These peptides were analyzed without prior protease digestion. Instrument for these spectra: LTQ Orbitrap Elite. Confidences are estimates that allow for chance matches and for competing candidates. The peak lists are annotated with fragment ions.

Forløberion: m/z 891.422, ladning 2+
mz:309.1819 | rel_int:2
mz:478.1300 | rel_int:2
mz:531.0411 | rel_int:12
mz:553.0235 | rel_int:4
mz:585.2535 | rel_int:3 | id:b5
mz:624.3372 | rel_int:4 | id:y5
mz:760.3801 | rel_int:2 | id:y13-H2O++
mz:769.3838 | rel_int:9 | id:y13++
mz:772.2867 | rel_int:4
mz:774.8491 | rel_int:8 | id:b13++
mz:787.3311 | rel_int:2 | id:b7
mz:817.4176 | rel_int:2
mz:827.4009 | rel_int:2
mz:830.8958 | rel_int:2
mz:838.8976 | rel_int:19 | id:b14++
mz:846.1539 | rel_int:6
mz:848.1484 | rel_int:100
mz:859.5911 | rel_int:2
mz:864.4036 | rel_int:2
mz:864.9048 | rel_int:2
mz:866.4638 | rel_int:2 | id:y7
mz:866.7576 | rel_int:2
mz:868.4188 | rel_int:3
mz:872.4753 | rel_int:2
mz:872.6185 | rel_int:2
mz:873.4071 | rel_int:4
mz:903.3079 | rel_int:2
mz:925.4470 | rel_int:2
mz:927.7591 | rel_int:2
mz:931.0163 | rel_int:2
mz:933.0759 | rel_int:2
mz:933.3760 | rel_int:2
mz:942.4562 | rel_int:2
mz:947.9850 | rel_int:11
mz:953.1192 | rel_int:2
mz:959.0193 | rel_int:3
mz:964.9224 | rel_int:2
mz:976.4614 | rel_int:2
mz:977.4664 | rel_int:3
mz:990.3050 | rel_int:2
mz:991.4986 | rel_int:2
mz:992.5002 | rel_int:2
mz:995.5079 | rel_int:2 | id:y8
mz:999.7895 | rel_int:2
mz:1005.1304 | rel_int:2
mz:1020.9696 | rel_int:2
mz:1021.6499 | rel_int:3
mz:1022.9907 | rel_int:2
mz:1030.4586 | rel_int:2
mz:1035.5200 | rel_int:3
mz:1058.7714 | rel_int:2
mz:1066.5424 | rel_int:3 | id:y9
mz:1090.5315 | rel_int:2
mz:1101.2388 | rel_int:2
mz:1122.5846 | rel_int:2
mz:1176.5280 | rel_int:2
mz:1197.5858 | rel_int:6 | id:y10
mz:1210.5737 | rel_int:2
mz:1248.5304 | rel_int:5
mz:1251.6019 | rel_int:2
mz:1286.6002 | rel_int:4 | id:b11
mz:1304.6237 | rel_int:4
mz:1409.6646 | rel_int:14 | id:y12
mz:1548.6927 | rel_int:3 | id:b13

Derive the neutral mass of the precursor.
The calculation (m/z − 1.00728) × 2 returns 1780.829 Da.

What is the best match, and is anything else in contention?
1. (+42.01)-SDKPDMAEIEKFDKS (confidence 0.99)

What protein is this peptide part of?
Thymosin beta-4 (TMSB4X, P62328), residues 2 to 16.

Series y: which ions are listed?
y5, y7, y8, y9, y10, y12 and y13.

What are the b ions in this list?
b5, b7, b11, b13 and b14.